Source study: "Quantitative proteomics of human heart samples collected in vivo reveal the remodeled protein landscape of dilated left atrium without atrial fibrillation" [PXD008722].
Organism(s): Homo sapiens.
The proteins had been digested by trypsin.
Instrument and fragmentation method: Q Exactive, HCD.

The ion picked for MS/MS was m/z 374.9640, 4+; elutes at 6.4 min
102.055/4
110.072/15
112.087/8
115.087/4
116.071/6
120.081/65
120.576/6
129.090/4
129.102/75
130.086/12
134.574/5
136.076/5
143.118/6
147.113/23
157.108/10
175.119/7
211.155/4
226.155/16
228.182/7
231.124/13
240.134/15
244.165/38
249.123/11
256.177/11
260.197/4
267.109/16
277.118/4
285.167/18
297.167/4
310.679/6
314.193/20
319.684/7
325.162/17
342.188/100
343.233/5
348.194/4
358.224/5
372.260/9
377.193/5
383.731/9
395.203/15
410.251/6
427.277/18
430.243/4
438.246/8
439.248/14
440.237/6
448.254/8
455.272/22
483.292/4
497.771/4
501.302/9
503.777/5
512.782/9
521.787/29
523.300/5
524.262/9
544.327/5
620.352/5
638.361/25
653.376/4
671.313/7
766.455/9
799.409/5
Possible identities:
* RQGLFEKHEKPK (99%)
Modifications: none
Formula: C67H109N21O18
Calculated monoisotopic mass: 1495.8259 Da
Precursor neutral mass: 1495.827 Da
Order not shown by the fragments: R1-Q2
Fragment ions:
102.055/4 = Imm-E
110.072/15 = Imm-H
112.087/8 = Imm-R-NH3
115.087/4 = n/a
116.071/6 = n/a
120.081/65 = Imm-F
120.576/6 = n/a
129.090/4 = n/a
129.102/75 = y1-H2O
130.086/12 = y1-NH3
134.574/5 = b2-NH3++
136.076/5 = n/a
143.118/6 = n/a
147.113/23 = y1
157.108/10 = n/a
175.119/7 = n/a
211.155/4 = n/a
226.155/16 = y2-H2O
228.182/7 = n/a
231.124/13 = n/a
240.134/15 = n/a
244.165/38 = y2
249.123/11 = internal FE-CO
256.177/11 = n/a
260.197/4 = n/a
267.109/16 = internal HE
277.118/4 = internal FE
285.167/18 = b2
297.167/4 = n/a
310.679/6 = y5-H2O++
314.193/20 = a3
319.684/7 = y5++
325.162/17 = b3-NH3
342.188/100 = b3
343.233/5 = n/a
348.194/4 = y8+++
358.224/5 = n/a
372.260/9 = y3
377.193/5 = internal EKH-H2O
383.731/9 = y6++
395.203/15 = internal EKH
410.251/6 = n/a
427.277/18 = a4
430.243/4 = b7++
438.246/8 = b4-NH3
439.248/14 = y7-H2O++
440.237/6 = n/a
448.254/8 = y7++
455.272/22 = b4
483.292/4 = y4-H2O
497.771/4 = n/a
501.302/9 = y4
503.777/5 = n/a
512.782/9 = y8-H2O++
521.787/29 = y8++
523.300/5 = internal KHEK
524.262/9 = n/a
544.327/5 = n/a
620.352/5 = y5-H2O
638.361/25 = y5
653.376/4 = n/a
671.313/7 = n/a
766.455/9 = y6
799.409/5 = n/a